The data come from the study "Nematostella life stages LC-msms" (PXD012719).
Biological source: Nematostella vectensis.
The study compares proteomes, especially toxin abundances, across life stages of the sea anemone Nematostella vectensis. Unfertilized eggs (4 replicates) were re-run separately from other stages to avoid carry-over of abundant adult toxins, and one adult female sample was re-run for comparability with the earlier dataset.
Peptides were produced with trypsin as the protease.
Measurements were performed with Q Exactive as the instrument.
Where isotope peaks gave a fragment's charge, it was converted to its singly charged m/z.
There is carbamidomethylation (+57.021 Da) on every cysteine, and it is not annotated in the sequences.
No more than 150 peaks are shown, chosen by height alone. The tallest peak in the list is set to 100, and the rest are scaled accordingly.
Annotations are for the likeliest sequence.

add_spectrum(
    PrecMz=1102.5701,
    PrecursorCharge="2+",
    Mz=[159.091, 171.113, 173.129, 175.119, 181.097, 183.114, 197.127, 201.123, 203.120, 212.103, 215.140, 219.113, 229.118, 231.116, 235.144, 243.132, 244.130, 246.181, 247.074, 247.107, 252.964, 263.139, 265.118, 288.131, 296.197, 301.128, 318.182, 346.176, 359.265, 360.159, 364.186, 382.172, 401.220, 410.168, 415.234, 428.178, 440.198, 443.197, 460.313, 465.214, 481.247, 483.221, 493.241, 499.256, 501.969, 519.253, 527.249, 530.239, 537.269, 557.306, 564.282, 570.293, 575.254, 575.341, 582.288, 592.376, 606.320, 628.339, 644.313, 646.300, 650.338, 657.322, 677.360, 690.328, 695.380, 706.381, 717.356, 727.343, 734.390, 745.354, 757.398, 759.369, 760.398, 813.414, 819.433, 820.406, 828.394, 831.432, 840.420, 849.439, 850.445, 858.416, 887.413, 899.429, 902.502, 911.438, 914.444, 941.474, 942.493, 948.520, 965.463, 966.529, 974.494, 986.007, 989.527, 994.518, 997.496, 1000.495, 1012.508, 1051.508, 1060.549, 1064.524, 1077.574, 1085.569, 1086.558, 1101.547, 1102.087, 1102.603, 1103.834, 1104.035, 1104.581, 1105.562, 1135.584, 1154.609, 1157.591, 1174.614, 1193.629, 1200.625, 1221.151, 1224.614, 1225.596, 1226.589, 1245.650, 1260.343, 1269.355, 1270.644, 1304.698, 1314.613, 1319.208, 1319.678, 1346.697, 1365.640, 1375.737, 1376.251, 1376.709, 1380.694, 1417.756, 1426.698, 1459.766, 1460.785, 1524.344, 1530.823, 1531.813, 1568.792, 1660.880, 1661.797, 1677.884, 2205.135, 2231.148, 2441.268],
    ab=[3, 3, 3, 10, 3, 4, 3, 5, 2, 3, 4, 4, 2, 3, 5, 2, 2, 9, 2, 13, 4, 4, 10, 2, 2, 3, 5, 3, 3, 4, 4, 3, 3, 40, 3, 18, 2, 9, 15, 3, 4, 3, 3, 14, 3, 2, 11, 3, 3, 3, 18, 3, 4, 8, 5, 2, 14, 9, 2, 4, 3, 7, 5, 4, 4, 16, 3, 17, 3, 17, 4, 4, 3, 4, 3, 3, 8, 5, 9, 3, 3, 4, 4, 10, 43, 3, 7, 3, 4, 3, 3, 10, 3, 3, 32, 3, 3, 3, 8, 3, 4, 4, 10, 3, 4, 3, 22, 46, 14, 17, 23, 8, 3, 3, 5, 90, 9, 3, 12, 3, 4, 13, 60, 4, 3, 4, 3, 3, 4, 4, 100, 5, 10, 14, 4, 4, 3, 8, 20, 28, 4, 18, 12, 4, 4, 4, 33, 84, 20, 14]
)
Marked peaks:
  246.181 y2+ +VK
  359.265 y3+ +L
  460.313 y4+ +T
  575.341 y5+ +D
  706.381 y6+ +M
  902.502 y8+ +PV
  989.527 y9+ +S
  1174.614 y11+ +AN
  1245.650 y12+ +A
  1346.697 y13+ +T
  1530.823 y15+ +AL
  1677.884 y16+ +F
  265.118 b2+ +YT
  428.178 b3+ +Y
  527.249 b4+ +V
  745.354 b6+ +FA
  1085.569 y10-H2O+
  1086.558 y10-NH3+
  1157.591 y11-NH3+
  757.398 y15-NH3++
  247.107 b2-H2O+
  410.168 b3-H2O+
  727.343 b6-H2O+
  840.420 b7-H2O+
  941.474 b8-H2O+
  1012.508 b9-H2O+
  499.256 a4+
  717.356 a6+
  197.127 PV internal
  203.120 VM-CO internal
  215.140 LT internal
  219.113 FA internal
  231.116 VM internal
  235.144 YV-CO internal
  244.130 TAA internal
  247.074 MD internal
  263.139 YV internal
  318.182 VFA internal
  346.176 TYV-H2O internal
  364.186 TYV internal
  443.197 PVMD internal
  481.247 YVFA internal
Peptide call: YTYVFALTAANSPVMDTLVK - confident, 99%
Calculated mass: 2203.1235 Da
Precursor mass error: +1.0 ppm
Intensity explained: 47%
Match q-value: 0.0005
From protein: Uncharacterized protein (NEMVEDRAFT_v1g222532, A7T5C2)
Position in protein: 407-426
Taxon: Nematostella vectensis
Measured neutral mass: 2203.126 Da